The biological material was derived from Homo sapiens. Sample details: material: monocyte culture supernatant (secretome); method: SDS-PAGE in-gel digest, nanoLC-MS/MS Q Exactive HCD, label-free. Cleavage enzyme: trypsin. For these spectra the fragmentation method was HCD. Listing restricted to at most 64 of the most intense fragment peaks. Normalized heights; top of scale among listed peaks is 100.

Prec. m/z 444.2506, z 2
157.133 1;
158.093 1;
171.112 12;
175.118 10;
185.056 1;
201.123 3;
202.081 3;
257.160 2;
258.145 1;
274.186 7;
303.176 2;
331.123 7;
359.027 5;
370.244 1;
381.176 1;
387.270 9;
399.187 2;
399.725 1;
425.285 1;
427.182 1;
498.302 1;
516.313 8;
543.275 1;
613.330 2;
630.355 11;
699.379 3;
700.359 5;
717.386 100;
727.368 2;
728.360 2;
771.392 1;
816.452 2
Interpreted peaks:
175.118 y1
274.186 y2
387.270 y3
516.313 y4
630.355 y5
717.386 y6
816.452 y7
171.112 b2
258.145 b3
158.093 y1-NH3
257.160 y2-NH3
370.244 y3-NH3
498.302 y4-H2O
613.330 y5-NH3
699.379 y6-H2O
700.359 y6-NH3
399.725 y7-H2O^2
202.081 int. SN
331.123 int. SNE
Putative peptide: AVSNEIVR - 0.85; alternatively AVSNQ(deam)IVR - 0.05
The fragments do not clearly separate these candidates.
Mods: none | Calculated mass: 886.4872 Da | Precursor mass error: -0.7 ppm | Matched intensity: 88% | Order not shown by the fragments: none